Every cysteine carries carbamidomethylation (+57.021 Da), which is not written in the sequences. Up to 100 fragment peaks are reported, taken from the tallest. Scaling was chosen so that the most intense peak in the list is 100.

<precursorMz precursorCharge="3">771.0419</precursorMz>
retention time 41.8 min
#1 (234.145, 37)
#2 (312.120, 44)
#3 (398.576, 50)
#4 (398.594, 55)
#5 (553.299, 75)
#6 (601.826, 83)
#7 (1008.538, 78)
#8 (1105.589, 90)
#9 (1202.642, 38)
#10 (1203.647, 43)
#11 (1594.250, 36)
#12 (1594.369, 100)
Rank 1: QAEMLQNLT(+79.97)PPPSYAATIASK, possible
Measured neutral mass: 2310.104 Da
Fragment annotation: 234.145 is y_2, 312.120 is b_3-17, 553.299 is y_11^2+, 601.826 is y_12^2+, 1008.538 is y_10, 1105.589 is y_11, 1202.642 is y_12, 1203.647 is y_12 M+1

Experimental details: The sample derives from Homo sapiens. Conditions of this sample: strain: U2OS; material: cells; genotype: stable HA-RelA expression; treatment: vehicle (DMSO); dose: 0.1% DMSO; time: 120 min; medium: DMEM with 10% FBS; extract: anti-HA RelA immunoprecipitation, TiO2 phosphopeptide enrichment. Peptides were generated by digestion with trypsin. How were the spectra acquired? On Q Exactive HF, using HCD.